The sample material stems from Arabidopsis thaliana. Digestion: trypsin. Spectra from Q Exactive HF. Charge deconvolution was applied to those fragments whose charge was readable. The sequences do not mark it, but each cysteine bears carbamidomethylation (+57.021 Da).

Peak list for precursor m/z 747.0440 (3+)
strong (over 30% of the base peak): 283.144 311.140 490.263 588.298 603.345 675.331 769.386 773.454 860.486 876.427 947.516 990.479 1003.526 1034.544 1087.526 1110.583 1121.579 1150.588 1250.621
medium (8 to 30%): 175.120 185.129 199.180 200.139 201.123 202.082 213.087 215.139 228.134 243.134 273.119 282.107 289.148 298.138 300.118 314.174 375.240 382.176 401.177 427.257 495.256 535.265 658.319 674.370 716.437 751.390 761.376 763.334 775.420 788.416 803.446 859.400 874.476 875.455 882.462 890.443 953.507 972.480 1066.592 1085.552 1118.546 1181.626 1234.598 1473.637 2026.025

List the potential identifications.
SNAQTFNILESSSSGLIDTVR - 99%

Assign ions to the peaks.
{"y(1)": 175.120, "y(3)": 375.240, "y(4)": 490.263, "y(5)": 603.345, "y(6)": 716.437, "y(7)": 773.454, "y(8)": 860.486, "y(9)": 947.516, "y(10)": 1034.544, "y(11)": 1121.579, "y(12)": 1250.621, "b(2)": 202.082, "b(3)": 273.119, "b(4)": 401.177, "b(7)": 763.334, "b(8)": 876.427, "b(10)": 1118.546, "b(8)-NH3": 859.400, "b(9)-NH3": 972.480}

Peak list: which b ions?
b2, b3, b4, b7, b8 and b10.

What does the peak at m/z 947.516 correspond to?
The identity of the m/z 947.516 peak is y(9): the last 9 residues (SSGLIDTVR), charge 1+.

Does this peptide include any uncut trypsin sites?
None present.